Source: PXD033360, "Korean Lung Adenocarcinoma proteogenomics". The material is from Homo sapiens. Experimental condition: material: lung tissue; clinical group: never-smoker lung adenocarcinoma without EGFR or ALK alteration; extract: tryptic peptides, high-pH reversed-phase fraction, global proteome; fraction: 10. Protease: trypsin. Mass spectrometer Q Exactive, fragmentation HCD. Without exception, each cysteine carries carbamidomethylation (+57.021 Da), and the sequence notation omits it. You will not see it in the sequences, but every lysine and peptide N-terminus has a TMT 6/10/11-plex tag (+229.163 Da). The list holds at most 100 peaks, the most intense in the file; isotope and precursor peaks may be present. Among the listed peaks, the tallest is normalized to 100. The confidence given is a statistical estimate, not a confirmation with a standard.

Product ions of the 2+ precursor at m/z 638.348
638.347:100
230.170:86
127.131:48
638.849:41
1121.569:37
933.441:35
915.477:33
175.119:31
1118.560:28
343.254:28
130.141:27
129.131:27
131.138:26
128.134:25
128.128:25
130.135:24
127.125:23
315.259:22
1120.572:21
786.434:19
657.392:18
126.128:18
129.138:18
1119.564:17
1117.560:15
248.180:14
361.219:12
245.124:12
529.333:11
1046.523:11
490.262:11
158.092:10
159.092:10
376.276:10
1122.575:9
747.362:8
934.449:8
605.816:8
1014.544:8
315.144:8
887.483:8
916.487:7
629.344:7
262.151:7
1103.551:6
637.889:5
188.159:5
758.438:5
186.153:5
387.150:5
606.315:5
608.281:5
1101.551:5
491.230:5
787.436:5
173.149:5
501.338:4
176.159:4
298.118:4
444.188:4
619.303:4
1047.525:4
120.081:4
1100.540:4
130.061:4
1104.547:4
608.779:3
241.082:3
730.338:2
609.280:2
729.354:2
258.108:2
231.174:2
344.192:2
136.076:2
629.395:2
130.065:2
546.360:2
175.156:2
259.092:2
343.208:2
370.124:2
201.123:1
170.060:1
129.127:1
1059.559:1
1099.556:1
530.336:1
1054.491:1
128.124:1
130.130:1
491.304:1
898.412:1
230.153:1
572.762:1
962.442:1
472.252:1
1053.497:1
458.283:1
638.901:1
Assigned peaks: [(126.128, "reporter ion"), (127.125, "reporter ion"), (127.131, "reporter ion"), (128.124, "reporter ion"), (128.128, "reporter ion"), (128.134, "reporter ion"), (129.127, "reporter ion"), (129.131, "reporter ion"), (129.138, "reporter ion"), (130.130, "reporter ion"), (130.135, "reporter ion"), (130.141, "reporter ion"), (131.138, "reporter ion"), (158.092, "y1-NH3"), (159.092, "W immonium"), (175.119, "y1"), (230.170, "cleaved tag"), (231.174, "cleaved tag M+1"), (241.082, "int(EE-H2O)"), (245.124, "y2-NH3"), (258.108, "int(QE)"), (259.092, "int(EE)"), (262.151, "y2"), (315.144, "int(WQ)"), (315.259, "a1"), (343.208, "y3-H2O"), (343.254, "b1"), (344.192, "y3-NH3"), (361.219, "y3"), (387.150, "int(QEE)"), (444.188, "int(WQE)"), (472.252, "y4-H2O"), (490.262, "y4"), (501.338, "a2"), (529.333, "b2"), (530.336, "b2 M+1"), (619.303, "y5"), (629.344, "parent-H2O^2"), (629.395, "a3"), (638.347, "parent^2"), (638.849, "parent^2 M+1"), (657.392, "b3"), (729.354, "y6-H2O"), (730.338, "y6-NH3"), (747.362, "y6"), (758.438, "a4"), (786.434, "b4"), (787.436, "b4 M+1"), (887.483, "a5"), (915.477, "b5"), (916.487, "b5 M+1"), (933.441, "y7"), (934.449, "y7 M+1"), (1014.544, "b6")]
Top hit: IWQEEVSR - very high, 99%
PTMs: only the fixed ones | Share of listed intensity explained: 76% | Cleavages seen: 7 of 7 | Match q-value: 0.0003 | From protein: WASH complex subunit 5 (WASHC5, Q12768) | Protein positions: 769-776 | Species: Homo sapiens